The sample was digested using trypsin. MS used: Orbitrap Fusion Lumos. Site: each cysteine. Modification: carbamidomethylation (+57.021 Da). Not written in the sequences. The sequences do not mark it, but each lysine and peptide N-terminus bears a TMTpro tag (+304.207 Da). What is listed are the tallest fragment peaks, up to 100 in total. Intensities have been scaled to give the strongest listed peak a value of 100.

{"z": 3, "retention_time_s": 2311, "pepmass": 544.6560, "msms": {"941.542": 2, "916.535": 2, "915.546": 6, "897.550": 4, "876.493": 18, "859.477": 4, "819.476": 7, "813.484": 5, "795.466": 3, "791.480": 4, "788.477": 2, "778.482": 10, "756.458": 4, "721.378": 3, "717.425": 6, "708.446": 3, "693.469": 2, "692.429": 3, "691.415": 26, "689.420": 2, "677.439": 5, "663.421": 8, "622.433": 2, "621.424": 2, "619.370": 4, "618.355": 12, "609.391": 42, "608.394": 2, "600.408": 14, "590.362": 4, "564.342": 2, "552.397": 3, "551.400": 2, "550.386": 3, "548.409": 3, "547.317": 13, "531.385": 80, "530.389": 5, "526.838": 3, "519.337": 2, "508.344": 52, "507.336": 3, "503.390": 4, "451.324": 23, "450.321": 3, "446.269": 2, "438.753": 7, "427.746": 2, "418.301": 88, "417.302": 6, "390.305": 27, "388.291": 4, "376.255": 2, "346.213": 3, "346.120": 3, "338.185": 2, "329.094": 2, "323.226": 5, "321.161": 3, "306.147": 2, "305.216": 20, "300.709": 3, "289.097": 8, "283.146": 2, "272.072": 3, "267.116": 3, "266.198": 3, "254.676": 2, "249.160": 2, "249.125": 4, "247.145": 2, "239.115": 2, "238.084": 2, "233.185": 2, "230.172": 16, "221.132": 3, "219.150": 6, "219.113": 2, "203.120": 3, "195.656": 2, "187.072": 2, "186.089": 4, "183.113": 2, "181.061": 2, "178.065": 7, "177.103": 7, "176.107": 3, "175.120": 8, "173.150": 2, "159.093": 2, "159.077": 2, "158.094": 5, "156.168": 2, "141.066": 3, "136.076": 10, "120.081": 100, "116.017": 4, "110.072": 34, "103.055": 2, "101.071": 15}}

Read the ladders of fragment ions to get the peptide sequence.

Precursor neutral mass is 1630.946 Da (m/z 544.6560, charge state 3+).

From the C-terminus, the y series, with water plus one proton (19.018) as its origin:
y1 451.324: +432.306 = K(+304.21)
y2 508.344: +57.020 = G
y3 609.391: +101.047 = T
y4 756.458: +147.067 = F
y5 813.484: +57.026 = G
y6 941.542: +128.058 = Q
The gap from the last y ion to the whole peptide (MH+) is 690.41, which corresponds to a gap that this step does not resolve

The b ions, taken from the N-terminus, build up from a proton (1.007):
b1 418.301: +417.294 = L/I with the terminal +304.21
b2 531.385: +113.084 = L/I
b3 691.415: +160.030 = C(+57.02)
b4 819.476: +128.061 = Q
b5 876.493: +57.017 = G

The sequence assigned to this spectrum is IICQGFTGK, and its computed mass is 1630.936 Da. The masses do not tell L from I, so that choice is not read from the ladders.

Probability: 0.99
Fragment matches:
451.324 y1
508.344 y2
254.676 y2++
609.391 y3
756.458 y4
813.484 y5
941.542 y6
418.301 b1
531.385 b2
691.415 b3
819.476 b4
876.493 b5
795.466 y5-H2O
859.477 b5-NH3
390.305 a1
503.390 a2
663.421 a3
791.480 a4
141.066 int TG-H2O
158.094 int QG-CO
159.077 int TG
186.089 int QG
249.125 int FT
289.097 int CQ
306.147 int GFT
346.120 int CQG
101.071 Q immonium
120.081 F immonium
305.216 intact tag
Looks chimeric with: AGNAVHTLLLYR/3 at m/z 544.66, with y1 175.120, y2 338.185, b3 547.317, b4 618.355, y5 677.439, b5 717.425, y6 778.482, y7 915.546